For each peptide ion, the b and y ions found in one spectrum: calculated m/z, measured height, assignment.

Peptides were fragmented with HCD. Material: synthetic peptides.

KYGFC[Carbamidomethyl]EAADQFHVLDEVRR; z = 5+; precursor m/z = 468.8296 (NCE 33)
175.119;90 y1+
187.115;33 y4+++
215.648;46 y3++
280.169;47 y4++
292.166;14 b2+
328.647;4 b5++
337.683;6 y5++
341.861;14 y8+++
349.187;21 b3+
390.884;10 y9+++
394.225;26 y6++
430.288;5 y3+
433.570;9 y10+++
443.759;51 y7++
471.913;48 y11+++
495.592;71 y12+++
496.255;65 b4+
512.288;100 y8++
519.271;21 y13+++
559.331;17 y4+
585.823;79 y9++
649.852;46 y10++
656.286;17 b5+
674.358;7 y5+
707.365;46 y11++
742.884;31 y12++
778.402;6 y13++
785.329;14 b6+
787.442;5 y6+
886.510;4 y7+

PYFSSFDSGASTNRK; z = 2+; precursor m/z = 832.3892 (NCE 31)
147.113;13 y1+
261.123;100 b2+
408.192;26 b3+
417.257;3 y3+
495.224;16 b4+
518.305;6 y4+
582.256;6 b5+
585.281;6 y11++
605.337;23 y5+
628.797;13 y12++
676.374;10 y6+
702.331;42 y13++
729.324;6 b6+
733.395;23 y7+
759.336;6 b14++
783.863;19 y14++
820.427;74 y8+
844.351;13 b7+
935.454;48 y9+
1082.522;35 y10+
1169.555;42 y11+
1256.587;77 y12+
1403.655;68 y13+
1566.718;13 y14+

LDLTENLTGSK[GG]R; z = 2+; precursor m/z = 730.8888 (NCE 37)
175.119;33 y1+
229.118;37 b2+
342.202;11 b3+
417.257;8 y2+
443.250;6 b4+
504.289;10 y3+
561.310;52 y4+
572.293;5 b5+
662.358;100 y5+
775.442;39 y6+
889.485;64 y7+
1018.528;51 y8+
1119.575;40 y9+
1232.659;8 y10+
1347.686;6 y11+

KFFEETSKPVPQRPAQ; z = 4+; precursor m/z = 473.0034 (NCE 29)
147.076;100 y1+
218.114;7 y2+
276.171;7 b2+
315.166;22 y3+
348.693;43 y6++
403.563;5 y11+++
423.239;20 b3+
446.754;9 y8++
471.267;32 y4+
473.582;16 b12+++
499.253;6 b8++
525.616;26 b13+++
547.779;19 b9++
552.282;28 b4+
554.317;14 y10++
581.646;40 b15+++
597.314;48 b10++
599.326;36 y5+
604.841;20 y11++
669.362;14 y12++
681.324;17 b5+
696.379;35 y6+
782.372;6 b6+
869.404;12 b7+
892.500;12 y8+
997.499;12 b8+

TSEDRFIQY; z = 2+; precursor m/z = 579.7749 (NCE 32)
182.081;83 y1+
189.087;55 b2+
295.132;4 b5++
310.140;23 y2+
318.130;2 b3+
368.667;10 b6++
423.224;2 y3+
425.209;5 b7++
433.157;2 b4+
489.238;2 b8++
589.258;42 b5+
726.393;10 y5+
736.326;77 b6+
841.420;23 y6+
849.410;100 b7+
970.463;53 y7+
977.469;43 b8+
1057.495;21 y8+

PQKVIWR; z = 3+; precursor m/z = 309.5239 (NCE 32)
175.119;100 y1+
226.119;39 b2+
354.214;10 b3+
361.198;99 y2+
453.282;10 b4+
474.282;61 y3+
573.351;44 y4+
701.446;6 y5+

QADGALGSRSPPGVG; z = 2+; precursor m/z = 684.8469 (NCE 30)
175.108;9 y2+
200.103;22 b2+
315.130;14 b3+
329.182;14 y4+
372.151;8 b4+
426.235;39 y5+
443.188;13 b5+
472.233;2 b10++
513.267;8 y6+
520.760;7 b11++
556.273;7 b6+
569.286;4 b12++
585.299;3 y13++
597.797;9 b13++
647.331;6 b14++
669.368;9 y7+
756.400;17 y8+
813.421;100 y9+
856.427;7 b9+
926.505;54 y10+
943.459;11 b10+
997.543;10 y11+
1054.564;24 y12+
1169.591;34 y13+
1194.586;5 b13+
1240.628;7 y14+

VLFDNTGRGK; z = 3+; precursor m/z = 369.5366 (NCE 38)
147.113;5 y1+
204.134;18 y2+
213.160;13 b2+
259.656;5 y5++
316.677;6 y6++
360.235;6 y3+
417.257;64 y4+
447.725;4 y8++
518.305;61 y5+
632.347;100 y6+
747.367;87 b7+
894.443;16 y8+

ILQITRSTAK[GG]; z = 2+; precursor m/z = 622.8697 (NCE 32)
227.175;23 b2+
261.156;35 y1+
332.193;15 y2+
355.234;29 b3+
433.241;3 y3+
509.786;7 y8++
520.273;4 y4+
566.328;12 y9++
676.374;12 y5+
725.467;5 b6+
777.421;62 y6+
812.499;3 b7+
890.505;89 y7+
913.547;9 b8+
984.584;21 b9+
1018.564;100 y8+
1131.648;14 y9+

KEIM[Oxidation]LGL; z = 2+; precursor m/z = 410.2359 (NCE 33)
132.102;74 y1+
189.123;59 y2+
258.145;9 b2+
259.636;50 b4++
302.207;4 y3+
371.229;69 b3+
449.243;3 y4+
518.264;100 b4+
631.348;13 b5+
688.370;15 b6+

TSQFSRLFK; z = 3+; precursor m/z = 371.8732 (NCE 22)
147.113;6 y1+
189.087;14 b2+
282.187;1 y4++
294.181;3 y2+
325.703;5 y5++
399.237;26 y6++
463.266;48 y7++
506.782;100 y8++
650.398;4 y5+
797.467;7 y6+

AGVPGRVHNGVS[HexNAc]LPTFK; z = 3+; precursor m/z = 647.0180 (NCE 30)
129.066;3 b2+
147.113;17 y1+
228.134;18 b3+
294.181;9 y2+
387.722;8 b8++
444.744;6 b9++
473.254;15 b10++
492.282;51 y4+
526.287;8 y8++
774.437;8 b8+
856.460;100 y14++
888.480;8 b9+